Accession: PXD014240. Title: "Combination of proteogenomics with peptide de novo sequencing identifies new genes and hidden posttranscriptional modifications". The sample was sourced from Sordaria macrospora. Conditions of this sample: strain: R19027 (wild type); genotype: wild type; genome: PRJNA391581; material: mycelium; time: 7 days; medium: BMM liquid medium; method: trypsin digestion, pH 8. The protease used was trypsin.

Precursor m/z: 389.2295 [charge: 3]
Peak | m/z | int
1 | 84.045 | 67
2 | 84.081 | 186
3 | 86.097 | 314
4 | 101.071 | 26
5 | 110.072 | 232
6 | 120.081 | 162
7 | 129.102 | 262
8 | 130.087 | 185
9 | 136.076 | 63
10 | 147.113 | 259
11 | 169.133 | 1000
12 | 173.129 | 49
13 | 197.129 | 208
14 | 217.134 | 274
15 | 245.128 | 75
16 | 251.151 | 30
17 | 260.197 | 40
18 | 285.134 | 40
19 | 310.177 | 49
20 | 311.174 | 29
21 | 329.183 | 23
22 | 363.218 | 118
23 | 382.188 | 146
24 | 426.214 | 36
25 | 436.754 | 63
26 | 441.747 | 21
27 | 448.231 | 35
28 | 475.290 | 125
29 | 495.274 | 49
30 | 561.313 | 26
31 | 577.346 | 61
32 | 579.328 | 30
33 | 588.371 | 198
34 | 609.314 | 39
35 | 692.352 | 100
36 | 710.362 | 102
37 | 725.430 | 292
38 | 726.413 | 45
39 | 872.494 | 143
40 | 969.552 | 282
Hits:
- PVPFHINTIK, 99%
Modifications: none
Formula: C56H88N14O13
Calculated monoisotopic mass: 1164.6655 Da
Error: +1.0 ppm
Matched intensity: 88%
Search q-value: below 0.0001
Organism: Sordaria macrospora
Observed mass: 1164.667 Da
Residues the ladder does not order: P1-V2, N7-T8
Ions assigned:
84.08  imm. K-NH3
86.10  imm. L/I
110.07  imm. H
120.08  imm. F
129.10  y1-H2O
130.09  y1-NH3
147.11  y1
169.13  a2
197.13  b2
217.13  internal-PF-CO
245.13  internal-PF
251.15  internal-HI
260.20  y2
285.13  internal-FH
329.18  internal-INT
363.22  y6++
382.19  internal-PFH
436.75  y7++
475.29  y4
495.27  internal-PFHI
588.37  y5
609.31  internal-PFHIN
710.36  internal-PFHINT
725.43  y6
872.49  y7
969.55  y8